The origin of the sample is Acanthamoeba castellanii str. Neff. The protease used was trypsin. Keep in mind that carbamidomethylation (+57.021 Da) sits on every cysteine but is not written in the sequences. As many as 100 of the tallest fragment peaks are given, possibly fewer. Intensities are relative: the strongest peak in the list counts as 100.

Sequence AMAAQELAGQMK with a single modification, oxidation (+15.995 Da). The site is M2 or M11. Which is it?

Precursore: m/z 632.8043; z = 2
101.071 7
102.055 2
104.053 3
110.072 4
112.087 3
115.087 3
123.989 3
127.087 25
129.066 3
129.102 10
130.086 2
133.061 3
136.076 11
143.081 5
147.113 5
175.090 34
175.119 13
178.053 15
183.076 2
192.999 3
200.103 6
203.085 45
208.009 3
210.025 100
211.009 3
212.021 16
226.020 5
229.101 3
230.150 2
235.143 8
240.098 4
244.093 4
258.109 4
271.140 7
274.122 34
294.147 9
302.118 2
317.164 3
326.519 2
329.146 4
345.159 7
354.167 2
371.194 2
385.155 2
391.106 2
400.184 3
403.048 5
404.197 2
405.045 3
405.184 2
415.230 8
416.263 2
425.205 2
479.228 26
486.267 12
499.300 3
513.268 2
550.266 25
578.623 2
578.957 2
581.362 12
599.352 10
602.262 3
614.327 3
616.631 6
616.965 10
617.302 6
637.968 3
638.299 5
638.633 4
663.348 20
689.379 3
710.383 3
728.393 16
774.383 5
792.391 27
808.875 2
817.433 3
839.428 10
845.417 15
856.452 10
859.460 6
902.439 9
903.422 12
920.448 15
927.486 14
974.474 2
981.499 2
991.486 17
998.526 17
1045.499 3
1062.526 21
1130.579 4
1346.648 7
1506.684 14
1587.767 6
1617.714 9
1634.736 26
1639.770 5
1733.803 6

The observation of b2 at 203.085, b3 at 274.122 and y7 at 792.391 is consistent with M11 and inconsistent with M2. The modification is placed on M11, which gives AMAAQELAGQM[+15.9949]K.

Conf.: confident, 99%
Peak identities:
| m/z | ion |
|---|---|
| 147.113 | y1 |
| 294.147 | y2 |
| 479.228 | y4 |
| 550.266 | y5 |
| 663.348 | y6 |
| 792.391 | y7 |
| 920.448 | y8 |
| 991.486 | y9 |
| 1062.526 | y10 |
| 203.085 | b2 |
| 274.122 | b3 |
| 345.159 | b4 |
| 602.262 | b6 |
| 129.102 | y1-H2O |
| 130.086 | y1-NH3 |
| 230.150 | y2-CH4SO |
| 404.197 | y3-H2O |
| 405.184 | y3-NH3 |
| 415.230 | y4-CH4SO |
| 486.267 | y5-CH4SO |
| 599.352 | y6-CH4SO |
| 728.393 | y7-CH4SO |
| 774.383 | y7-H2O |
| 856.452 | y8-CH4SO |
| 902.439 | y8-H2O |
| 903.422 | y8-NH3 |
| 927.486 | y9-CH4SO |
| 998.526 | y10-CH4SO |
| 1045.499 | y10-NH3 |
| 175.090 | a2 |
| 317.164 | a4 |
| 271.140 | internal AAQ |
| 329.146 | internal AQE |
| 371.194 | internal QEL |
| 400.184 | internal AAQE |
| 101.071 | imm(Q) |
| 102.055 | imm(E) |
| 104.053 | imm(M) |